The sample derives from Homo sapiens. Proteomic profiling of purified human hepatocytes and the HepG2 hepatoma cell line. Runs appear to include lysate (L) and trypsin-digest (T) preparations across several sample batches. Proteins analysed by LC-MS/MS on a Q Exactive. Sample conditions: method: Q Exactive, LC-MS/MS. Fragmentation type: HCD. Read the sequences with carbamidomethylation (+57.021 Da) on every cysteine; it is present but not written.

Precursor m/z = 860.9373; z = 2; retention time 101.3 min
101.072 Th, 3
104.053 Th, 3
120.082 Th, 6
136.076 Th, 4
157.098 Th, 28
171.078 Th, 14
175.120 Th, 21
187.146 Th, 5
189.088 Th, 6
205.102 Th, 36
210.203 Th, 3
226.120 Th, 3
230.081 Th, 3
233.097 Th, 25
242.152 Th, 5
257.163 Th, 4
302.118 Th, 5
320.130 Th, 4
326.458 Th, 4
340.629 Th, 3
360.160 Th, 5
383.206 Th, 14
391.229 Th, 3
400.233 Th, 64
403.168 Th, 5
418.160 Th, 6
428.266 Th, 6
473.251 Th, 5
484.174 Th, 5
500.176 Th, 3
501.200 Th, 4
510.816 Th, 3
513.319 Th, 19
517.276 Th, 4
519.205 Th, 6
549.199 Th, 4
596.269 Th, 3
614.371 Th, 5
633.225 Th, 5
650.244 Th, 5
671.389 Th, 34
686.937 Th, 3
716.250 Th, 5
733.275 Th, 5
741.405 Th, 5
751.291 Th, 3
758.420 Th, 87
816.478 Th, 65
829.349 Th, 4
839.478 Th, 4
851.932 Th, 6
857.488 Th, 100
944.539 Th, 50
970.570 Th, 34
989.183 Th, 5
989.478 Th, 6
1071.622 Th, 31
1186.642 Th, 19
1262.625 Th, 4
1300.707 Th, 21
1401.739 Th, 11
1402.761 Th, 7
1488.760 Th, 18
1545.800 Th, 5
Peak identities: y8 = 857.488; y7 = 758.420; y3 = 400.233; a2 = 205.102; y6 = 671.389; y9 = 970.570; y10 = 1071.622; b2 = 233.097; y12 = 1300.707; y1 = 175.120; y11 = 1186.642; y4 = 513.319; y14 = 1488.760; y3-NH3 = 383.206; int. ST-H2O = 171.078; y13 = 1401.739; int. STND = 418.160; precursor-H2O²⁺ = 851.932; int. ST = 189.088; b6-NH3 = 633.225; y5 = 614.371; b3-H2O = 302.118; b6 = 650.244; b7-H2O = 733.275; b4-H2O = 403.168; y7-NH3 = 741.405; b3 = 320.130; y8-H2O = 839.478; b7 = 751.291; int. PQ = 226.120; Imm-Q = 101.072; Imm-M = 104.053
Candidate sequences:
- TMSTNDTIVSGTLPQR, probability 0.99
Calculated monoisotopic mass: 1719.8461 Da
Mass error: +8.1 ppm
Bonds covered: 13 of 15
Taxon: Homo sapiens
Observed mass: 1719.860 Da
Residues whose order the peaks leave open: T1-M2, P14-Q15